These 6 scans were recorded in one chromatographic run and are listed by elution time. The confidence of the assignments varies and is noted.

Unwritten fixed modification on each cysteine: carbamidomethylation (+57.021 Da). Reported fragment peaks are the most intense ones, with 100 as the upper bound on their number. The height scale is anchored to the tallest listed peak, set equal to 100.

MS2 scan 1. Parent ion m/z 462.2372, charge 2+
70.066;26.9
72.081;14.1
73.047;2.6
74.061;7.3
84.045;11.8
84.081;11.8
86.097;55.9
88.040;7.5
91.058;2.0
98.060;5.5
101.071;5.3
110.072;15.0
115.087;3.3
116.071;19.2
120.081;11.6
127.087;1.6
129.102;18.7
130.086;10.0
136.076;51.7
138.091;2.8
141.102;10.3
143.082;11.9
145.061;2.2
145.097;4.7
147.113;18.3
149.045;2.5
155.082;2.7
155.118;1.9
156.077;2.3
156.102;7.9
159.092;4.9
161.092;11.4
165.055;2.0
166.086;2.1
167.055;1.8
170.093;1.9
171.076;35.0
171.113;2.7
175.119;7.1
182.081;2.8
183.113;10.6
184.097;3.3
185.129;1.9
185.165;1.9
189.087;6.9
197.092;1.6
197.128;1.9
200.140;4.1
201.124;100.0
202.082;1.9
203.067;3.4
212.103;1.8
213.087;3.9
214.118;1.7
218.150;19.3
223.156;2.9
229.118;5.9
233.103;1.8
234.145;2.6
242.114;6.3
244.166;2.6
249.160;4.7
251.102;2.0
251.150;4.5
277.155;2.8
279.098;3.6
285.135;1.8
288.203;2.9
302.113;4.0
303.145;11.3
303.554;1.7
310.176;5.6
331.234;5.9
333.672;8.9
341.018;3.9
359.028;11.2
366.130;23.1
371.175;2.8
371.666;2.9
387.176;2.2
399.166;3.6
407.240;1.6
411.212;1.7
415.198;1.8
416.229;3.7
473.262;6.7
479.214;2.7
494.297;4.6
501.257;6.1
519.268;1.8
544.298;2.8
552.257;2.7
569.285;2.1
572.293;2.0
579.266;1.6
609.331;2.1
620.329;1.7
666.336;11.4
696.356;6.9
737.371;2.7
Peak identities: {"y1 +K": 147.113, "y2 +Y": 310.176, "y4 +WL": 609.331, "y6(2+) +PD": 411.212, "y1-18": 129.102, "y1-17": 130.086, "a1": 74.061, "a2": 171.113, "int PDW": 399.166, "int DWL": 415.198, "imm(P)": 70.066, "imm(K-17)": 84.081, "imm(L/I)": 86.097, "imm(D)": 88.040, "imm(Y)": 136.076, "imm(W)": 159.092}
Call: TPDWLYK selected as M+1
Confidence: possible, 50%
Not ruled out: -

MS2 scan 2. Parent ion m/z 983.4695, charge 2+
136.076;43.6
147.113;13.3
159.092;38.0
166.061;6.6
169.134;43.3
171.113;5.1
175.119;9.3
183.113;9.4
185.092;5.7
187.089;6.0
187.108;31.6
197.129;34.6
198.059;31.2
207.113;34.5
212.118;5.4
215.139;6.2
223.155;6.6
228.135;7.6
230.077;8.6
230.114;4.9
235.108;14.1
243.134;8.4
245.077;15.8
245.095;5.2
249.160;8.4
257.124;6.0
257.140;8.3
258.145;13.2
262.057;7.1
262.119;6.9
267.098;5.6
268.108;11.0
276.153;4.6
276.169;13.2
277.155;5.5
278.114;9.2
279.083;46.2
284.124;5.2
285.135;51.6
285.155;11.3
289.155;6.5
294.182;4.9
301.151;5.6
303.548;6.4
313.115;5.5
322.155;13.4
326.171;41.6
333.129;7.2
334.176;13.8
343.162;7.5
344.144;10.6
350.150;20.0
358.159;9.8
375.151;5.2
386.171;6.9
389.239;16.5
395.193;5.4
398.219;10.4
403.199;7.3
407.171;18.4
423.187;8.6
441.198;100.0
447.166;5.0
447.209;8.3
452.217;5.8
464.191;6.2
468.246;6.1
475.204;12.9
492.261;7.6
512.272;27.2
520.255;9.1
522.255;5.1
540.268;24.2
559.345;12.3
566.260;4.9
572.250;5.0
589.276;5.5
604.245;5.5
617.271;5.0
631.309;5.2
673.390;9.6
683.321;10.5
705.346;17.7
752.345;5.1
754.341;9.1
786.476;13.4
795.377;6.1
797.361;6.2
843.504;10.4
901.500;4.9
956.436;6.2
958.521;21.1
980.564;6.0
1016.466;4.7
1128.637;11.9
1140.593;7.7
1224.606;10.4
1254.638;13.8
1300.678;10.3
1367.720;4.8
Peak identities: {"y1 +K": 147.113, "y2 +E": 276.153, "y3 +I": 389.239, "y5 +GI": 559.345, "y6 +N": 673.390, "y7 +I": 786.476, "y8 +D": 901.500, "y9 +G": 958.521, "y11 +GI": 1128.637, "y13 +GN[Deamidated]": 1300.678, "b2 +SF": 235.108, "y2-18": 258.145, "a2": 207.113}
Call: SFNDTTGN[Deamidated]GIGDINGIIEK
Confidence: probable, 85%
Not ruled out: -
Molecular formula: C83H132N22O33
Intensity explained: 14%
Bonds covered: 11 of 18
Residues the ladder does not order: S1-F2, N3-T6, G7-N8, G9-I10, G15-I16

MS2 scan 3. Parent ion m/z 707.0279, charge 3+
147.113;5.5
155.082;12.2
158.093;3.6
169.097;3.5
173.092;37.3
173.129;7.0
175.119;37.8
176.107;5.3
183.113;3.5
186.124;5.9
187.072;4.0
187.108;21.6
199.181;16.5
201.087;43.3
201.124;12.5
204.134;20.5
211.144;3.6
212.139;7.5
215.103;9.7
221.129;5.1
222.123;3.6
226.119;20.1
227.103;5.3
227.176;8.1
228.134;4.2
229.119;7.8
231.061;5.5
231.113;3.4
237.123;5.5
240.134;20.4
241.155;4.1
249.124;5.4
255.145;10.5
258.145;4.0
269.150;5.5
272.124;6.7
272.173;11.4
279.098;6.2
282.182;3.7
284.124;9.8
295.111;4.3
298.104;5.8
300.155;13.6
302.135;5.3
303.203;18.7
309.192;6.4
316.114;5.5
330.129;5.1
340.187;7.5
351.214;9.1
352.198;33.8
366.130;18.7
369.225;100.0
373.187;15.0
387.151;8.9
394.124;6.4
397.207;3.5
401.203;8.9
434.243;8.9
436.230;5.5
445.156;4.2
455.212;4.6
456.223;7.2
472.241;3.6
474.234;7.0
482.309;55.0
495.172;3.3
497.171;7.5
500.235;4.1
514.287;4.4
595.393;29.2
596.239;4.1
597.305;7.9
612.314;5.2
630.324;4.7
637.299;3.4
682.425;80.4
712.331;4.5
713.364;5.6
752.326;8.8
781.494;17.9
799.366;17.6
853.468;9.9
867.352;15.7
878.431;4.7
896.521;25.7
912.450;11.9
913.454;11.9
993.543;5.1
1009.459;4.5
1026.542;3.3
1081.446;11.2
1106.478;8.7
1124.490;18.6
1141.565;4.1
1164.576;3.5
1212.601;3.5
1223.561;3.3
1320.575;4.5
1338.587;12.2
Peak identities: {"y1 +R": 175.119, "y2 +P": 272.173, "y3 +P": 369.225, "y4 +I": 482.309, "y5 +L": 595.393, "y6 +S": 682.425, "y7 +V": 781.494, "y8 +D": 896.521, "b2 +EK": 258.145, "b5 +PQF": 630.324, "b8 +TYD": 1009.459, "b9 +D": 1124.490, "b10 +V": 1223.561, "b11 +D": 1338.587, "y1-17": 158.093, "y2-17": 255.145, "y3-18": 351.214, "y3-17": 352.198, "b2-18": 240.134, "b3-18(2+)": 169.097, "b5-18": 612.314, "b6-18": 713.364, "b9-18": 1106.478, "b11-18": 1320.575, "int SL-28": 173.129, "int SL-18": 183.113, "int VS": 187.108, "int LI-28": 199.181, "int SL": 201.124, "int IP": 211.144, "int DV": 215.103, "int FT-28": 221.129, "int PQ": 226.119, "int LI": 227.176, "int DD": 231.061, "int FT-18": 231.113, "int FT": 249.124, "int YD": 279.098, "int DVS-18": 284.124, "int DVS": 302.135, "int DDV": 330.129, "int PQF": 373.187, "int YDD": 394.124, "int VDVS": 401.203, "int DDVD": 445.156, "int PQFT": 474.234, "int TYDD": 495.172, "int PQFTY": 637.299, "int PQFTYD": 752.326}
Call: EKPQFTYDDVDVSLIPPR
Confidence: confident, 99%
Not ruled out: -
Molecular formula: C96H147N23O31
Intensity explained: 62%
Bonds covered: 12 of 17
Residues the ladder does not order: E1-K2, P3-F5, T6-D8

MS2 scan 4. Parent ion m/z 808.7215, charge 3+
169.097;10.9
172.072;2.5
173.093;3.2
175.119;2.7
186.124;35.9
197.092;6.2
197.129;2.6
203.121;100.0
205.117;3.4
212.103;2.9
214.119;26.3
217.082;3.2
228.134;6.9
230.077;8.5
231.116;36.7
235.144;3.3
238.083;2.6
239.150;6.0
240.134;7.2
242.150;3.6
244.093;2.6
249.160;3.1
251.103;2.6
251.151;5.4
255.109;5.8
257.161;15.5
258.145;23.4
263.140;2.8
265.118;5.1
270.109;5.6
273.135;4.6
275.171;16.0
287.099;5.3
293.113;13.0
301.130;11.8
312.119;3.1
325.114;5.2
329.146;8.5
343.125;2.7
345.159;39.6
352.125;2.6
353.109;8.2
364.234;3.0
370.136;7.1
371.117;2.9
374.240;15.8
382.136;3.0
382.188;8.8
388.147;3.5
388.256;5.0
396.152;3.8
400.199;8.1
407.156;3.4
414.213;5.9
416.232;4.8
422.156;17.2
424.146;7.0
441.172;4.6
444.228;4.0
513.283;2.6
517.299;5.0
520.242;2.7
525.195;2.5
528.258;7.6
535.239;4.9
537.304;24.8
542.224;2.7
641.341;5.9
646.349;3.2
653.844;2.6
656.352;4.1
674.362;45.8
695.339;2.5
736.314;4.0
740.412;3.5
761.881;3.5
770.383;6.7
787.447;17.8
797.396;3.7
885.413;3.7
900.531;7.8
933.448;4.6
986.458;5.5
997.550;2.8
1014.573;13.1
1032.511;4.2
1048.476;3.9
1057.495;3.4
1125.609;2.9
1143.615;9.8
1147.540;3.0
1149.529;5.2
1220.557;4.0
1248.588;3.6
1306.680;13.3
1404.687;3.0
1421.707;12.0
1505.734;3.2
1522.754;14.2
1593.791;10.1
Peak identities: {"y2 +QK": 275.171, "y3 +V": 374.240, "y4 +Y": 537.304, "y5 +H": 674.362, "y6 +I": 787.447, "y7 +L": 900.531, "y8 +N": 1014.573, "y9 +E": 1143.615, "y10 +Y": 1306.680, "y10(2+)": 653.844, "y11 +D": 1421.707, "y12 +T": 1522.754, "y12(2+)": 761.881, "y13 +A": 1593.791, "y13(2+)": 797.396, "y16(2+) +NGT": 933.448, "b2 +MV": 231.116, "b3 +N": 345.159, "b4 +V": 444.228, "y2-18": 257.161, "y2-17": 258.145, "y8-17": 997.550, "y9-18": 1125.609, "y11-17": 1404.687, "y12-17": 1505.734, "b5-17": 542.224, "a2": 203.121, "a4": 416.232, "int NG": 172.072, "int TA": 173.093, "int VN-28": 186.124, "int VN": 214.119, "int TD": 217.082, "int NL": 228.134, "int DN": 230.077, "int YV-28": 235.144, "int EN": 244.093, "int IH": 251.151, "int YV": 263.140, "int YE-28": 265.118, "int HY-28": 273.135, "int DNG": 287.099, "int YE": 293.113, "int HY": 301.130, "int NVD": 329.146, "int LIH": 364.234, "int DNGT": 388.147, "int HYV": 400.199, "int YEN": 407.156, "int IHY": 414.213, "int IHYV": 513.283, "int YENL": 520.242, "int HYVQ": 528.258}
Call: MVNVDNGTATDYENLIHYVQK
Confidence: confident, 99%
Not ruled out: -
Molecular formula: C105H162N28O36S
Intensity explained: 74%
Bonds covered: 16 of 20
Source protein: UDP-N-acetylenolpyruvoylglucosamine reductase (murB, P61431)
Residues the ladder does not order: M1-V2, N6-T8, Q20-K21

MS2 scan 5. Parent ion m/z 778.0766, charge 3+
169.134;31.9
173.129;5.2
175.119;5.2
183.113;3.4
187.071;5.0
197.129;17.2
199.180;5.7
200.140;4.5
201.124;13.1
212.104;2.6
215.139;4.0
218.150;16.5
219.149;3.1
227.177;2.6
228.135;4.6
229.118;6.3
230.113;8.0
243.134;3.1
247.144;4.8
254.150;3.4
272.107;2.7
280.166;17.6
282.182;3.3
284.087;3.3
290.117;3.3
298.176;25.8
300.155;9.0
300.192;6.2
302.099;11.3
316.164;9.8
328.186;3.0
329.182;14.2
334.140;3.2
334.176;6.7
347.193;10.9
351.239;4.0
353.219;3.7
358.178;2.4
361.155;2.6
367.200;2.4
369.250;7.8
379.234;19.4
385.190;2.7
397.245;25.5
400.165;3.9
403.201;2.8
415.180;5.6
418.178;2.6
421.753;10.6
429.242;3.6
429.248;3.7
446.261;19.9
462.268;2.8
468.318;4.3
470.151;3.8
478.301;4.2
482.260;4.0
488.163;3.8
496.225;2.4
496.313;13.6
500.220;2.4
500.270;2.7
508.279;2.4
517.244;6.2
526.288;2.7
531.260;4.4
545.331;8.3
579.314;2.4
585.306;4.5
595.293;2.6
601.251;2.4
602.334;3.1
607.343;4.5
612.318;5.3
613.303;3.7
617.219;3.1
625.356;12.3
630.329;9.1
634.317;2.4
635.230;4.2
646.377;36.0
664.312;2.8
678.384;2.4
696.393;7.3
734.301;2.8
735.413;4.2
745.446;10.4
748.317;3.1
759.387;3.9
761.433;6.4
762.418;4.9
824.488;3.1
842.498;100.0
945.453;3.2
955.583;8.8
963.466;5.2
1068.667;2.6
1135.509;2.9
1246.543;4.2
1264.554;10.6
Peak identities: {"y2 +AK": 218.150, "y3 +E": 347.193, "y4 +V": 446.261, "y5 +V": 545.331, "y6 +T": 646.377, "y7 +V": 745.446, "y8 +P": 842.498, "y8(2+)": 421.753, "y9 +I": 955.583, "y10 +L": 1068.667, "b4": 403.201, "b5 +Q": 531.260, "b6 +V": 630.329, "b9 +FGE": 963.466, "b11 +N[Deamidated]G": 1135.509, "b12 +E": 1264.554, "y2-18": 200.140, "y2-17": 201.124, "y3-18": 329.182, "y8-18": 824.488, "b4-18": 385.190, "b6-18": 612.318, "b6-17": 613.303, "b7-18": 759.387, "b9-18": 945.453, "b12-18": 1246.543, "a6": 602.334, "int PV-28": 169.134, "int GE": 187.071, "int PV": 197.129, "int LI-28": 199.180, "int TQ-18": 212.104, "int EL-28": 215.139, "int VF-28": 219.149, "int LI": 227.177, "int QV": 228.135, "int VE": 229.118, "int TQ": 230.113, "int EL": 243.134, "int VF": 247.144, "int GMT-18": 272.107, "int PVT-18": 280.166, "int VTV-18": 282.182, "int GEN[Deamidated]-18": 284.087, "int GMT": 290.117, "int PVT": 298.176, "int GEL": 300.155, "int VTV": 300.192, "int GEN[Deamidated]": 302.099, "int VVE": 328.186, "int FGE": 334.140, "int MTQ": 361.155, "int PVTV": 397.245, "int N[Deamidated]GEL": 415.180, "int GMTQ": 418.178, "int PVTVV": 496.313, "int PVTVVE": 625.356}
Call: IGMTQVFGEN[Deamidated]GELIPVTVVEAK
Confidence: probable, 95%
Not ruled out: -
Molecular formula: C104H170N24O34S
Intensity explained: 75%
Bonds covered: 14 of 21
Source protein: Large ribosomal subunit protein uL3 (rplC, P60448)
Residues the ladder does not order: I1-T4, F7-E9, N10-G11, A21-K22

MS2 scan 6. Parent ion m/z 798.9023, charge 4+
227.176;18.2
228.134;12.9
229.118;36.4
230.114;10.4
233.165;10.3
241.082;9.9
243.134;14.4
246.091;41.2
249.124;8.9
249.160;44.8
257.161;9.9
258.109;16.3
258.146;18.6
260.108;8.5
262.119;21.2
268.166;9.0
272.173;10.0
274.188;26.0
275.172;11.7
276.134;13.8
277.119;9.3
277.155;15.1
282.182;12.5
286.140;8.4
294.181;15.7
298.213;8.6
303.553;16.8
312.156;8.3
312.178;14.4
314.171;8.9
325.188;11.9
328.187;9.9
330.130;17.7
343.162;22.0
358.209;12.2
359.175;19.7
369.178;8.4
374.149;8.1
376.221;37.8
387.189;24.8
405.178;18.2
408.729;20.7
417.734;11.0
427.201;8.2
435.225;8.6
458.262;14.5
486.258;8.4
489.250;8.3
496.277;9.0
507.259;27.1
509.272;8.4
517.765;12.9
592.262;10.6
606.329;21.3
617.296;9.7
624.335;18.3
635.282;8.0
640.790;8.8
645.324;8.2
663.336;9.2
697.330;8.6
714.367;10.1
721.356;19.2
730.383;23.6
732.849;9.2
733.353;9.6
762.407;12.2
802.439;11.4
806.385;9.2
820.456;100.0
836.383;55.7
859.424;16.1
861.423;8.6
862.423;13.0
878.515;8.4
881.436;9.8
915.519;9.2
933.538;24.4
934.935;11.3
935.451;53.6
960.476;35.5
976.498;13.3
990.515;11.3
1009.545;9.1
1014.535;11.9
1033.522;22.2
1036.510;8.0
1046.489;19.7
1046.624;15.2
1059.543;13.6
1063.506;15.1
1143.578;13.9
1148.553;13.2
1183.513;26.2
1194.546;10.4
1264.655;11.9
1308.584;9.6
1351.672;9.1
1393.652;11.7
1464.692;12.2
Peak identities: {"y2 +FK": 294.181, "y4 +TT": 496.277, "y6 +GA": 624.335, "y8 +PV": 820.456, "y9 +L": 933.538, "y10 +I": 1046.624, "b2 +MN": 246.091, "b3 +I": 359.175, "b12": 1183.513, "b12(2+)": 592.262, "b13(2+) +P": 640.790, "b14 +I": 1393.652, "b14(2+)": 697.330, "b15 +A": 1464.692, "b15(2+)": 732.849, "b16(2+) +F": 806.385, "b18(2+) +QE": 934.935, "y2-17": 277.155, "y6-18": 606.329, "y8-18": 802.439, "int VGA": 228.134, "int GAT": 230.114, "int API": 282.182, "int PVGA": 325.188, "int FQE": 405.178, "b15(2+)+i": 733.353}
Call: MNIVNGGSHSDAPIAFQEFMILPVGATTFK
Confidence: probable, 90%
Not ruled out: -
Molecular formula: C144H222N36O42S2
Intensity explained: 30%
Bonds covered: 14 of 29
Residues the ladder does not order: M1-N2, V4-A12, Q17-E18, F19-M20, P23-V24, G25-A26, F29-K30

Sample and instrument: Taxon: Staphylococcus aureus. Sample details: strain: SA191REV (sequence type 239); material: cells; medium: LB. The protease used was trypsin. The spectra were recorded on Q Exactive HF.